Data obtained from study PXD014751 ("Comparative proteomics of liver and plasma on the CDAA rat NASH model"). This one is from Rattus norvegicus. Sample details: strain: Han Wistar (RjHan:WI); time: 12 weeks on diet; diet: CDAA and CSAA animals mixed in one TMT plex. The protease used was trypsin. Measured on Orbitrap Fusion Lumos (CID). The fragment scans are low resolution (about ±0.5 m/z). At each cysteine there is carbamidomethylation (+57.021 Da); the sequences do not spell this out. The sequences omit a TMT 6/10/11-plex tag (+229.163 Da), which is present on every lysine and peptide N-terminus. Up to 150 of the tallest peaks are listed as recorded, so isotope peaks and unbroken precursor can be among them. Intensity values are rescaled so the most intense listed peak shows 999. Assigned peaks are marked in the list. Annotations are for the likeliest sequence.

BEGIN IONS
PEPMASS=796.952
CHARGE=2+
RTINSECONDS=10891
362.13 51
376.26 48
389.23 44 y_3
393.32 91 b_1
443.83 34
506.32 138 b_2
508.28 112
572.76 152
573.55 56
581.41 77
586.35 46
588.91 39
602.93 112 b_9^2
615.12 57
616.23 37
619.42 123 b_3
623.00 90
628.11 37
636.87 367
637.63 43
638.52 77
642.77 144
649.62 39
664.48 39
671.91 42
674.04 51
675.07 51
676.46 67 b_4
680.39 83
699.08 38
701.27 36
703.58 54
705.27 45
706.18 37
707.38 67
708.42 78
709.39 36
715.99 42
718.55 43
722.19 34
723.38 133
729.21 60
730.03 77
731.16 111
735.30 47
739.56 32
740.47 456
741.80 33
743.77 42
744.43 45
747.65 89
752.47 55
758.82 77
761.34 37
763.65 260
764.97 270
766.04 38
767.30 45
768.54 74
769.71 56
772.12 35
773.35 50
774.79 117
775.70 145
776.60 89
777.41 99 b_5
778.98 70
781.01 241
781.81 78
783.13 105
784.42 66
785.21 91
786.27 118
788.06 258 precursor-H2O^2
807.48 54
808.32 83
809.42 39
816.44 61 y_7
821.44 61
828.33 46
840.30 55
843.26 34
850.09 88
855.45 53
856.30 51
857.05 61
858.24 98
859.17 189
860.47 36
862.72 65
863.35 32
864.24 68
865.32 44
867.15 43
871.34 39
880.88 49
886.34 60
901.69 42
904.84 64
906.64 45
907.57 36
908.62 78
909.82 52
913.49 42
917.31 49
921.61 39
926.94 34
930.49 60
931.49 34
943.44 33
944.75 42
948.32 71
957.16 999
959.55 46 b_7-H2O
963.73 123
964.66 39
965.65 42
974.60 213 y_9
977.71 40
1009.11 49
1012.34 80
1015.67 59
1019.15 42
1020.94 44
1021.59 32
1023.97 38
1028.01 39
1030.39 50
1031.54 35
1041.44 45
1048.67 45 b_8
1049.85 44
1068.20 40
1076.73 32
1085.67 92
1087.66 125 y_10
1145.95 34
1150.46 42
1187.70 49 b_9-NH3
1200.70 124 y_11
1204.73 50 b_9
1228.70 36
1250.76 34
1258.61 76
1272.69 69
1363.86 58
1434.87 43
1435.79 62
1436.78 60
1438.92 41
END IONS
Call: YLLGTSLARPCI, 0.99
Modified residues: only the fixed ones | Chemical formula: C69[13C]4H122N17[15N]O19S | Monoisotopic mass: 1591.8959 Da | Backbone bonds with an ion: 7 of 11 | Organism: Rattus norvegicus | Cleavage: one end was not made by the enzyme | Order taken from the database: S6-A8, P10-I12